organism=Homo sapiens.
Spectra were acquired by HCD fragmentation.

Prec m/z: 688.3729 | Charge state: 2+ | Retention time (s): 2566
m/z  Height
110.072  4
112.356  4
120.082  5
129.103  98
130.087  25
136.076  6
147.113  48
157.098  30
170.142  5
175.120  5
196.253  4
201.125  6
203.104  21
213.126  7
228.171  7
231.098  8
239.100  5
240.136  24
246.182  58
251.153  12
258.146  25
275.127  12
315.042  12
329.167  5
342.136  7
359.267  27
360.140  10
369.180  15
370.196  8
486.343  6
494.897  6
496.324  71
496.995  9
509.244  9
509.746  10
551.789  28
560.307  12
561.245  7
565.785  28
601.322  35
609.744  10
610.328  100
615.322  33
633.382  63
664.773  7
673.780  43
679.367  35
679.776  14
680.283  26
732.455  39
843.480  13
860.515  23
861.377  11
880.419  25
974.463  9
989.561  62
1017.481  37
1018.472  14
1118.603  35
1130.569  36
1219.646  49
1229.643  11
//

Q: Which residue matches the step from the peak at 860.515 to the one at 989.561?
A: Peak-to-peak difference 129.046; matches glutamate (E), residue mass 129.043.

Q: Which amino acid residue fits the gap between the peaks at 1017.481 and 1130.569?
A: They sit 113.088 apart, and that matches leucine or isoleucine (L/I) (residue mass 113.084).

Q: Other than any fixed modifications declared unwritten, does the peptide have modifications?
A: None to report.

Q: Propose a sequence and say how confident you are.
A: GVTEEQVHHIVK
Chance of being right: 0.99
Alternative assignments: nothing close

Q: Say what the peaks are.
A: 147.113 (y1), 246.182 (y2), 359.267 (y3), 496.324 (y4), 633.382 (y5), 732.455 (y6), 860.515 (y7), 989.561 (y8), 1118.603 (y9), 1219.646 (y10), 610.328 (y10^2+), 157.098 (b2), 258.146 (b3), 880.419 (b8), 1017.481 (b9), 509.244 (b9^2+), 1130.569 (b10), 565.785 (b10^2+), 1229.643 (b11), 615.322 (b11^2+), 130.087 (y1-NH3), 228.171 (y2-H2O), 843.480 (y7-NH3), 601.322 (y10-H2O^2+), 240.136 (b3-H2O), 369.180 (b4-H2O), 129.103 (a2), 679.367 (parent-H2O^2+), 201.125 (int(VT)), 203.104 (int(TE-CO)), 231.098 (int(TE)), 251.153 (int(HI)), 275.127 (int(HH)), 360.140 (int(TEE)), 110.072 (imm(H)), 509.746 (b9^2+ isotope)

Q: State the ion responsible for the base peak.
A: m/z 610.328, ion y10^2+, the last 10 residues (TEEQVHHIVK), charge 2+.

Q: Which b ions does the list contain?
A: b2, b3, b8, b9, b10 and b11.